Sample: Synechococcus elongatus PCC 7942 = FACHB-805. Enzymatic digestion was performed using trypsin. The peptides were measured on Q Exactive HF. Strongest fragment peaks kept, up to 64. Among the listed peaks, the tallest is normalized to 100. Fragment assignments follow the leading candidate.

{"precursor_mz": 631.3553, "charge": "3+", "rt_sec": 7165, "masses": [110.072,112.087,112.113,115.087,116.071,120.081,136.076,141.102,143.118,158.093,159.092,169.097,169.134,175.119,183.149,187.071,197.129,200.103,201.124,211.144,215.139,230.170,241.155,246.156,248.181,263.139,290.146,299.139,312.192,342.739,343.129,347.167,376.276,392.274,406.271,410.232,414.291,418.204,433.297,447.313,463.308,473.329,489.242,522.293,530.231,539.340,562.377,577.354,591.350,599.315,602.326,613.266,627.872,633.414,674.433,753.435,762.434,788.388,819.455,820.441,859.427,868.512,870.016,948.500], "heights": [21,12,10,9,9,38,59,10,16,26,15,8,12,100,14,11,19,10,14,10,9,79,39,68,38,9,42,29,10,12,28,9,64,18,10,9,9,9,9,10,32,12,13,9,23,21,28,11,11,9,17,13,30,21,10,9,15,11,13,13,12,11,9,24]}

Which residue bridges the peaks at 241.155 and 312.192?
The spacing comes out at 71.037. That corresponds to alanine (A), residue mass 71.037.

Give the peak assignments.
175.119 (y1+) | 290.146 (y2+) | 347.167 (y3+) | 418.204 (y4+) | 489.242 (y5+) | 602.326 (y6+) | 788.388 (y8+) | 859.427 (y9+) | 241.155 (b2+) | 312.192 (b3+) | 158.093 (y1-NH3+) | 200.103 (AAG internal) | 112.087 (immonium R-NH3)

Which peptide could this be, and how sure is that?
(+42.01)-VVAPPLSLTLAADLAAGDR (prob. 99%)
Another precursor seems to contribute: (+229.16)-FVTGQGEISLAVSK(+229.16), 3+, precursor 632.04. Ions: 376.276 (y1+) | 463.308 (y2+) | 562.377 (y3+) | 577.354 (b3+) | 633.414 (y4+) | 762.434 (b5+) | 819.455 (b6+) | 948.500 (b7+)